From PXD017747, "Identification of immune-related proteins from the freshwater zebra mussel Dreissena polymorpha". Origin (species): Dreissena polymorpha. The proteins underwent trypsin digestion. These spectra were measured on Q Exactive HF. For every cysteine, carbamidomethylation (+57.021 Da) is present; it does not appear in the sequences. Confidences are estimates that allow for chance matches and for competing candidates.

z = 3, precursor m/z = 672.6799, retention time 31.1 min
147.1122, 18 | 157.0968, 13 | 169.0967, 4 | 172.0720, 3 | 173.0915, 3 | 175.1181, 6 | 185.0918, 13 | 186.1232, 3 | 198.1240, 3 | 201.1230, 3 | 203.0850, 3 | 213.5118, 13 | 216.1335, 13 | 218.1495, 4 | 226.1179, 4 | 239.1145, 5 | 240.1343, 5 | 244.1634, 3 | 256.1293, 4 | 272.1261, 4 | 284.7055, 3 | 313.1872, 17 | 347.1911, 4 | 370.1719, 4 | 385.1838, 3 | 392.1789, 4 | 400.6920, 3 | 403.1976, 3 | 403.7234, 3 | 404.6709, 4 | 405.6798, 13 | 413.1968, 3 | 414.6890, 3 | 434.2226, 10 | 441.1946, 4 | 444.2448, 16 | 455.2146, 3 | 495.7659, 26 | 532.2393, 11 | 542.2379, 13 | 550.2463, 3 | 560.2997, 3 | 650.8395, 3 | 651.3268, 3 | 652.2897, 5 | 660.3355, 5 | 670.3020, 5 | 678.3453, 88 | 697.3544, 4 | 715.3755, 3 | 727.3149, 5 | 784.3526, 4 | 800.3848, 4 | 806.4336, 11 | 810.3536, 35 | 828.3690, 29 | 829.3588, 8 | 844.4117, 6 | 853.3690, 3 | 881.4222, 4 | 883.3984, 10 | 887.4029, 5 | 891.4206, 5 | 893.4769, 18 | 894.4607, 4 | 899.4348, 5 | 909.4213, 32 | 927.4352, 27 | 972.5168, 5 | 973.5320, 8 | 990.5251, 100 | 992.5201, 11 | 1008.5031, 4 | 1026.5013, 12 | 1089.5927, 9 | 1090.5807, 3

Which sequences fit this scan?
1. MATHTQGTVVPSKPFSAEK (confidence 98%)

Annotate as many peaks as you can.
147.1122 = y1; 157.0968 = internal-PS-28; 173.0915 = internal-AT; 185.0918 = internal-PS; 198.1240 = internal-SK-18; 201.1230 = internal-TV; 203.0850 = b2; 216.1335 = internal-SK; 239.1145 = internal-TH; 313.1872 = internal-PSK; 347.1911 = y3; 403.1976 = internal-PFSA; 403.7234 = y7^2+; 405.6798 = b8-18^2+; 413.1968 = a4; 414.6890 = b8^2+; 434.2226 = y4; 441.1946 = b4; 455.2146 = b9-18^2+; 495.7659 = y9^2+; 532.2393 = internal-PFSAE; 542.2379 = b5; 652.2897 = b6-18; 660.3355 = y6-18; 670.3020 = b6; 678.3453 = y6; 727.3149 = b7; 806.4336 = y7; 810.3536 = b8-18; 828.3690 = b8; 893.4769 = y8; 899.4348 = a9; 909.4213 = b9-18; 927.4352 = b9; 972.5168 = y9-18; 990.5251 = y9; 1008.5031 = b10-18; 1026.5013 = b10; 1089.5927 = y10